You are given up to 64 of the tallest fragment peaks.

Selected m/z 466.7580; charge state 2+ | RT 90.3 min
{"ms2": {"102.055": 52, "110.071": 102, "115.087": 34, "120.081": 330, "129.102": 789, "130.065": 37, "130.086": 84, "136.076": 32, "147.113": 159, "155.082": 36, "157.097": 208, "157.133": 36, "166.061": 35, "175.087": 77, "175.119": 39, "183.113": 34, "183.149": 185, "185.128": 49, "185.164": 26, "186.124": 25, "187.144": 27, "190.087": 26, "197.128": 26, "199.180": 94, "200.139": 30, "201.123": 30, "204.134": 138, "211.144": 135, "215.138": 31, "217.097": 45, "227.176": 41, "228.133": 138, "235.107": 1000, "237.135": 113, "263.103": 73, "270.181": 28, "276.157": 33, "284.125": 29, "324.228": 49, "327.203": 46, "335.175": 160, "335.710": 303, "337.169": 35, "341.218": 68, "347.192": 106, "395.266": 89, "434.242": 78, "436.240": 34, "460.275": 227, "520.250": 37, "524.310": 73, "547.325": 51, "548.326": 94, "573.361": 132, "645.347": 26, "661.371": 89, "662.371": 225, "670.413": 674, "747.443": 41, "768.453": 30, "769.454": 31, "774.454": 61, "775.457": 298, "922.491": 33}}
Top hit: DFPILAEK (confidence 98%)
Formula: C44H69N9O13
Share of listed intensity explained: 63%
Precursor neutral mass: 931.501 Da
Identified fragments: 102.055 [Imm-E], 120.081 [Imm-F], 129.102 [y_1-H2O], 130.086 [y_1-NH3], 147.113 [y_1], 157.133 [int. LA-CO], 183.149 [int. PI-CO], 185.128 [int. LA], 199.180 [int. IL-CO], 211.144 [int. PI], 227.176 [int. IL], 235.107 [a_2], 263.103 [b_2], 276.157 [y_2], 324.228 [int. PIL], 335.710 [y_6++], 347.192 [y_3], 395.266 [int. PILA], 460.275 [y_4], 524.310 [int. PILAE], 573.361 [y_5], 670.413 [y_6]
Looks chimeric with: GVLNLVMGK (2+), giving 157.097 [b_2], 204.134 [y_2], 270.181 [b_3], 335.175 [y_3], 434.242 [y_4], 547.325 [y_5], 661.371 [y_6], 774.454 [y_7]

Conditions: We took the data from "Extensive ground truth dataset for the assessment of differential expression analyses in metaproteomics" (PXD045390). The digest was prepared with trypsin. Fragmentation: HCD; instrument: Orbitrap Exploris 480.